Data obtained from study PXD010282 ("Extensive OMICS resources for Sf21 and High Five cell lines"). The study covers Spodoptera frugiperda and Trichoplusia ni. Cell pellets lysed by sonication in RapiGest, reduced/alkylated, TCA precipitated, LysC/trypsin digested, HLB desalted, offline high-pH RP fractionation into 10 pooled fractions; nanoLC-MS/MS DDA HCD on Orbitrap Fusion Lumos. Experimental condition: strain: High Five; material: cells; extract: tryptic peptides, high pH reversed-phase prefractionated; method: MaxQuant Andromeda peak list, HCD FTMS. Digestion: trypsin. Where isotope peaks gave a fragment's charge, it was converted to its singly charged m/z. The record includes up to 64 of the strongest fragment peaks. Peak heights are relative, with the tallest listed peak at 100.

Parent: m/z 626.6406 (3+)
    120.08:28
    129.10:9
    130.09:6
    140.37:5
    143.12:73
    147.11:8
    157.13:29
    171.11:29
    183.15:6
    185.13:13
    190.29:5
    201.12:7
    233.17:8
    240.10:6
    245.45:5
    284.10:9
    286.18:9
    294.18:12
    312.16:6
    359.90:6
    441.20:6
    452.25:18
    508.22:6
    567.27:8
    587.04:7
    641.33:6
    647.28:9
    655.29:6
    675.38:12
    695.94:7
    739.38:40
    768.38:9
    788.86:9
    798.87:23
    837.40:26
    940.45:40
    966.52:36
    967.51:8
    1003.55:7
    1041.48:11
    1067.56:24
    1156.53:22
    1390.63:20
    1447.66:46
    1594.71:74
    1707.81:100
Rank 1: AVIFGPHDTPFEDGTFK
Certainty: 0.99
Formula: C88H124N20O26; Error: +0.2 ppm; Matched intensity: 61%; Cleavages seen: 12 of 16; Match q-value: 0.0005; Protein match: E2 ubiquitin-conjugating enzyme (LOC118278239, A0A2H1WF97); Species: Spodoptera frugiperda; Measured neutral mass: 1876.900 Da; Termini: one end was not made by the enzyme; Order not fixed by the main ion series: A1-V2, P10-E12, G14-T15
Explained peaks: y1 = 147.11; y2 = 294.18; y4 = 452.25; y5 = 567.27; y8 = 940.45; y9 = 1041.48; y10 = 1156.53; y11(2+) = 647.28; y12 = 1390.63; y13 = 1447.66; y14 = 1594.71; y15 = 1707.81; b2 = 171.11; y1-H2O = 129.10; y1-NH3 = 130.09; y14-H2O(2+) = 788.86; a2 = 143.12; imm F = 120.08